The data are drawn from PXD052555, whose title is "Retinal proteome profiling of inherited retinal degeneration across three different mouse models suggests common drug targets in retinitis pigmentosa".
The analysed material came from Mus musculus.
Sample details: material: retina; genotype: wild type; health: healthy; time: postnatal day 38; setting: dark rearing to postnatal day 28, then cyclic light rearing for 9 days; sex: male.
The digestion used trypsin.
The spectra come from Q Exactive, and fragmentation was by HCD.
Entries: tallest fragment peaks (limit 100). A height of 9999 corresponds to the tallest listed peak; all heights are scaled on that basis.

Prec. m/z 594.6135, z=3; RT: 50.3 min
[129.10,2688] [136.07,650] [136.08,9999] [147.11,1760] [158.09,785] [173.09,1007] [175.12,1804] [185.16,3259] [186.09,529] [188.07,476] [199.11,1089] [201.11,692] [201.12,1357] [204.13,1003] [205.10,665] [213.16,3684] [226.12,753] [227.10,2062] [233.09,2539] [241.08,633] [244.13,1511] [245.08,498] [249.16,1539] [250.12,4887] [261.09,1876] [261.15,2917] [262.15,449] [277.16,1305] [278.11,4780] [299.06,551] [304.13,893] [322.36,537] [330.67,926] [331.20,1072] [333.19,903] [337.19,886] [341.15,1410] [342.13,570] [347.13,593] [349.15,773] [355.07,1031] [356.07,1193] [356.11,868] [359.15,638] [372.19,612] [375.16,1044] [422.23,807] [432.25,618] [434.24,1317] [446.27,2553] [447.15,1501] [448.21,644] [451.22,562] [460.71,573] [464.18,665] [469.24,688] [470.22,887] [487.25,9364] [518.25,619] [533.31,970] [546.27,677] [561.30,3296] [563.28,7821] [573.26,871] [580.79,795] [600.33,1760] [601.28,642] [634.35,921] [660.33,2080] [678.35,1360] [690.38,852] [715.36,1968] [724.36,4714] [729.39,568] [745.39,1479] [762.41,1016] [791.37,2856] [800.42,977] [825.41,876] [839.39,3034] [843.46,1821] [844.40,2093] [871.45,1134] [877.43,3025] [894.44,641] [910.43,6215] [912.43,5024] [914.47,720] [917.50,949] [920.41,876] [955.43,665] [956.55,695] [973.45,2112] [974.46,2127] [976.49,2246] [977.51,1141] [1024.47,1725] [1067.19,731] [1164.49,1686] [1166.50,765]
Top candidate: EPKPEPMEEDLPENK
Match confidence: high
Modifications: none; Precursor error: -0.1 ppm; Cleavages seen: 10 of 14; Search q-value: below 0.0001; Protein: Stress-induced-phosphoprotein 1 (Stip1, Q60864); Location: 208-222; Precursor neutral mass: 1780.819 Da
Fragment annotation:
m/z 129.10: y1-18
m/z 147.11: y1
m/z 199.11: a2
m/z 227.10: b2
m/z 244.13: y4^2
m/z 261.15: y2
m/z 330.67: b6-18^2
m/z 337.19: b3-18
m/z 341.15: internal PEN
m/z 372.19: y3-18
m/z 434.24: b4-18
m/z 460.71: b8-18^2
m/z 469.24: y4-18
m/z 487.25: y4
m/z 563.28: b5-18
m/z 600.33: y5
m/z 601.28: y10^2
m/z 660.33: b6-18
m/z 678.35: b6
m/z 715.36: y6
m/z 791.37: b7-18
m/z 844.40: y7
m/z 920.41: b8-18
m/z 955.43: y8-18
m/z 973.45: y8
m/z 974.46: y8 M+1
m/z 1164.49: b10-18